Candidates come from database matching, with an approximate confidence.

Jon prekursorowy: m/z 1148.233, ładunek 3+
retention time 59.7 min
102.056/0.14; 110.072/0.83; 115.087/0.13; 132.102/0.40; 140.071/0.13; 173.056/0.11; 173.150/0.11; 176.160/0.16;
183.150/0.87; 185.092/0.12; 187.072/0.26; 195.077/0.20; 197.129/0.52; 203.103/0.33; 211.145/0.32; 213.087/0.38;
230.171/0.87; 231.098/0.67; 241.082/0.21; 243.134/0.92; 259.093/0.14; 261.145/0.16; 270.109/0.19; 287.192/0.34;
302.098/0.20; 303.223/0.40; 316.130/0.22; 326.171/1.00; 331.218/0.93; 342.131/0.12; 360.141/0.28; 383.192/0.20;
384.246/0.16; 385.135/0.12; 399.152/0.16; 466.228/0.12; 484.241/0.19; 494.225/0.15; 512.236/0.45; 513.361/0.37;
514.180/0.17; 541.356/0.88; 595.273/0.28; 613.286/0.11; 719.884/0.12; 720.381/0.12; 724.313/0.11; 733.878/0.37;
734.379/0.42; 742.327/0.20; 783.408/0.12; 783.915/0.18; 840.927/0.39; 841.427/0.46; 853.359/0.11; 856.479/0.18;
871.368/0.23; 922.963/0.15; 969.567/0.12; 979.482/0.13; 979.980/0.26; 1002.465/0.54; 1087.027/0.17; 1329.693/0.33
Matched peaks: 326.171 internal PLD, 331.218 b(1), 243.134 y(2)-H2O, 541.356 b(3), 230.171 tag ion, 110.072 imm. H, 1002.465 y(9), 841.427 b(13)^2+ isotope, 512.236 internal PLDGE, 734.379 b(11)^2+ isotope, 132.102 y(1), 303.223 a(1), 840.927 b(13)^2+, 733.878 b(11)^2+, 513.361 a(3), 1329.693 b(10), 360.141 internal ETE, 979.980 b(15)^2+ isotope, 302.098 internal DGE, 383.192 internal PLDG, 783.915 b(12)^2+ isotope, 856.479 b(5), 261.145 y(2), 102.056 imm. E, 979.482 b(15)^2+, 969.567 b(6), 342.131 internal ETE-H2O, 783.408 b(12)^2+, 613.286 internal PLDGET
Putative peptide: (+229.16)-TPIPW(+31.99)LSSGEHVDYNVDVGIPLDGETEEL (prob. 40%) / none of these (prob. 60%)

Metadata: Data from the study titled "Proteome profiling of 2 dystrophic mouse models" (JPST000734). The biological material was derived from Mus musculus. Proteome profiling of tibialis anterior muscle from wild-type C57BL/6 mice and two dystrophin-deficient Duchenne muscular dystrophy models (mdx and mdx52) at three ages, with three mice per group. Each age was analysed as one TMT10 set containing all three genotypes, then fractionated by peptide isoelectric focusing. Sample details: strain: C57BL/6 background; material: tibialis anterior muscle; health: mixed: healthy and Duchenne muscular dystrophy models; time: 80 weeks of age; multiplexed genotypes: wild type, mdx, mdx52 (3 mice each); fraction: IEF fraction 02. Digestion of the proteins employed trypsin. Fragmentation: HCD; instrument: Q Exactive.